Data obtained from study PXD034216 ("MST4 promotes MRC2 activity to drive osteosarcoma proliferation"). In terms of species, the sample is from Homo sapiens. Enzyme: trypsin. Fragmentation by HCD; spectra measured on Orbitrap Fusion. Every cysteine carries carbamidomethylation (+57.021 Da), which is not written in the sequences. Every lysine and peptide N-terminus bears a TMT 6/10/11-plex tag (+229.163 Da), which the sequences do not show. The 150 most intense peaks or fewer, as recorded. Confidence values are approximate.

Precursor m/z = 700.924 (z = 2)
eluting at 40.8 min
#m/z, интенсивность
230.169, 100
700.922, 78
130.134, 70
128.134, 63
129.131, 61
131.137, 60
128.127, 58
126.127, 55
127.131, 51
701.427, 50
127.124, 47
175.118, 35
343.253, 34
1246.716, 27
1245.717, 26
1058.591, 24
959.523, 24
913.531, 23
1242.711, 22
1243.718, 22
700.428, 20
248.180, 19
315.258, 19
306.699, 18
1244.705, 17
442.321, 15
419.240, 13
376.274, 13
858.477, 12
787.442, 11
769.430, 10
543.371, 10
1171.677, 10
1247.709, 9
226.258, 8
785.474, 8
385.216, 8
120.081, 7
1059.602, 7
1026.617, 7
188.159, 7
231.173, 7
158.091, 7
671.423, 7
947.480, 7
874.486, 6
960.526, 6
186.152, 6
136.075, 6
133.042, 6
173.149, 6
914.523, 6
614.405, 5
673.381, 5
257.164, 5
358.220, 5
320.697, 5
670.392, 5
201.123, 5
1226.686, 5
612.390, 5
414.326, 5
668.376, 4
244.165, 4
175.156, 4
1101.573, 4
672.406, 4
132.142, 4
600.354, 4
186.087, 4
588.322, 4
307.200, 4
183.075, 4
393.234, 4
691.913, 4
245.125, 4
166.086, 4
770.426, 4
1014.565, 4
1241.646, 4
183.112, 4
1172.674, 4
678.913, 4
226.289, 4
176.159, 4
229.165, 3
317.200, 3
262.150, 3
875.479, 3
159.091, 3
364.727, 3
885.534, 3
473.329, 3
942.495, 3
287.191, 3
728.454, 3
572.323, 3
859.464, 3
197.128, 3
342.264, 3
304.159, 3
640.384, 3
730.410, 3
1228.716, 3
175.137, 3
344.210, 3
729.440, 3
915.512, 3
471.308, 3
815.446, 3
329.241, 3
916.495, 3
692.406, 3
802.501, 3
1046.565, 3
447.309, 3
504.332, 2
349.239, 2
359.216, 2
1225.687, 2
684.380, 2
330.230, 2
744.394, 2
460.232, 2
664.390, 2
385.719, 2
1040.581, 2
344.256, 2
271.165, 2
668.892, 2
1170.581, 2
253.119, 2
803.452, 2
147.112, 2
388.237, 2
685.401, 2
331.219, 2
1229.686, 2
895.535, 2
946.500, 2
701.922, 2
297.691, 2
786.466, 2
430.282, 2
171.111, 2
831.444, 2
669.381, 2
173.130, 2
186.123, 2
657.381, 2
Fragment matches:
ion	m/z
y1	175.12
y2	262.15
y7	730.41
y8	787.44
y9	858.48
y10	959.52
y11	1058.59
b1	343.25
b2	442.32
b3	543.37
b4	614.41
b5	671.42
b6	728.45
b7	785.47
b8	913.53
b9	1026.62
y1-NH3	158.09
y2-NH3	245.13
y8-H2O	769.43
y8-H2O²⁺	385.22
y10-NH3	942.50
y11-H2O	1040.58
a1	315.26
a2	414.33
a8	885.53
prec-H2O²⁺	691.91
prec²⁺	700.92
int(AGG)	186.09
tag ion	230.17
tag reporter	126.13
tag reporter	127.12
tag reporter	127.13
tag reporter	128.13
tag reporter	128.13
tag reporter	129.13
tag reporter	130.13
tag reporter	131.14
tag reporter+i	132.14
tag ion+i	231.17
b1+i	344.26
y8-H2O²⁺+i	385.72
prec²⁺+i	701.43
prec²⁺+2i	701.92
y8-H2O+i	770.43
y10+i	960.53
y11+i	1059.60
Rank 1: LVTAGGGQILSR - 99%
Theoretical neutral mass: 1399.8350 Da; Explained intensity: 66%; Protein's organism: Homo sapiens; Measured neutral mass: 1399.833 Da; Order not shown by the fragments: none